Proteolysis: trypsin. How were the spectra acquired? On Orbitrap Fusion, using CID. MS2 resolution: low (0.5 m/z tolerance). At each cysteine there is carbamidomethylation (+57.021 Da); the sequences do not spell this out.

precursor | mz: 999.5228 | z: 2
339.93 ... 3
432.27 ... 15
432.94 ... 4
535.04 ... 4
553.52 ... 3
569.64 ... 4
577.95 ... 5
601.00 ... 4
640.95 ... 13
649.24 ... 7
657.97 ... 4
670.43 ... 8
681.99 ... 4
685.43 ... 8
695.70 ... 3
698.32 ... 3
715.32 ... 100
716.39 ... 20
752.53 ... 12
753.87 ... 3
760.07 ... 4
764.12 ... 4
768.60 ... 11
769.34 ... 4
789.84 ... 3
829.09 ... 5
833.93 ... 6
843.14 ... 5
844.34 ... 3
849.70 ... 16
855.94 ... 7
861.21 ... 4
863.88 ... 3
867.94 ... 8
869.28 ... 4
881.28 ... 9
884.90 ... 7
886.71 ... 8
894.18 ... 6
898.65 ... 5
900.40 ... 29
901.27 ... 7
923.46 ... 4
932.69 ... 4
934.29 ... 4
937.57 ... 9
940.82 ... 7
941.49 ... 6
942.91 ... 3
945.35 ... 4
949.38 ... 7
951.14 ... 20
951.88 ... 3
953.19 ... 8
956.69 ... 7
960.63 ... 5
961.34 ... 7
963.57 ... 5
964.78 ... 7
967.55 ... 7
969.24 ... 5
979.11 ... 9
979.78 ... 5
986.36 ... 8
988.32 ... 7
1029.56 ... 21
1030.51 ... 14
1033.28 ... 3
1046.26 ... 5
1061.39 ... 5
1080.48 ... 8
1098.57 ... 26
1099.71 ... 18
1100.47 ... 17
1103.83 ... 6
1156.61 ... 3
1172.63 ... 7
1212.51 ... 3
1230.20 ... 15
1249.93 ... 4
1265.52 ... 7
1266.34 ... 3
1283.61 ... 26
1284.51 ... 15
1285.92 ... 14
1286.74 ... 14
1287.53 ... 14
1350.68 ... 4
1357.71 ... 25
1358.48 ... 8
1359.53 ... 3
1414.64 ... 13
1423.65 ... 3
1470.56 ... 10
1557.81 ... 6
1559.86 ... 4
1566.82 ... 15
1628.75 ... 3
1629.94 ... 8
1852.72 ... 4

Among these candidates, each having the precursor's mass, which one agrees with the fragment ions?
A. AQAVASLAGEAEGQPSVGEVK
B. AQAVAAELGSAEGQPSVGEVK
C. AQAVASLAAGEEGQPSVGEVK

It is A, AQAVASLAGEAEGQPSVGEVK. Matching b and y ions: 19 for A, 16 for B and 16 for C.

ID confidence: confident, 99%
Fragment annotation: 432.27 [y4], 698.32 [y7-NH3], 715.32 [y7], 716.39 [y7+i], 752.53 [b9-NH3], 769.34 [b9], 898.65 [b10], 900.40 [y9], 901.27 [y9+i], 941.49 [a11], 1029.56 [y10], 1030.51 [y10+i], 1080.48 [b12-H2O], 1098.57 [b12], 1099.71 [b12+i], 1212.51 [y12-NH3], 1265.52 [b14-H2O], 1266.34 [b14-H2O+i], 1283.61 [b14], 1284.51 [b14+i], 1357.71 [y14], 1470.56 [y15], 1557.81 [y16], 1566.82 [b17], 1628.75 [y17]